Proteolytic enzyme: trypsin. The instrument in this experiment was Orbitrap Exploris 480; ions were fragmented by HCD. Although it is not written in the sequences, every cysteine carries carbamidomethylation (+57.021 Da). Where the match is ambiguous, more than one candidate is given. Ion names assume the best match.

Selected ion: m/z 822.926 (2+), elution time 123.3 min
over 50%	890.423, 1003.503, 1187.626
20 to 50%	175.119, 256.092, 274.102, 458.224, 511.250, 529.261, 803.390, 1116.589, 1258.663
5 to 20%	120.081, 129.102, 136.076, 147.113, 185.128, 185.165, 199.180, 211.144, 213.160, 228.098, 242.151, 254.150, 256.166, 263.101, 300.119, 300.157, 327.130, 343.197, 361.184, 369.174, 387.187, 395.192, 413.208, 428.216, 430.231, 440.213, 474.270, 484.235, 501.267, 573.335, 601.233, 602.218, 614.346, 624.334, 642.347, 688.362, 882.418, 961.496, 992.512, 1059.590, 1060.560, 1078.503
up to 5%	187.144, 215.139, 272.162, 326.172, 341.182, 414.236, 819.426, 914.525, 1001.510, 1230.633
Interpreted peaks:
ion	m/z
y1	175.119
y3	361.184
y4	474.270
y5	573.335
y6	688.362
y7	803.390
y8	890.423
y9	1003.503
y10	1116.589
y11	1187.626
y12	1258.663
b3	274.102
b4	387.187
b5	458.224
b6	529.261
b7	642.347
b3-H2O	256.092
b4-H2O	369.174
b5-H2O	440.213
b6-H2O	511.250
b7-H2O	624.334
a5	430.231
a6	501.267
a7	614.346
internal LA	185.128
internal VL-CO	185.165
internal TL-CO	187.144
internal VL	213.160
internal TL	215.139
internal GTL-H2O	254.150
internal LAA	256.166
internal GTL	272.162
internal LAD	300.157
internal GTLA	343.197
First choice: DGTLAAILSDDVLADR, probability 99%
Modifications: none
Share of listed intensity explained: 79%
Backbone bonds with an ion: 12 of 15
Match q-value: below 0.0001
Precursor neutral mass: 1643.837 Da
Order taken from the database: D1-T3, A14-D15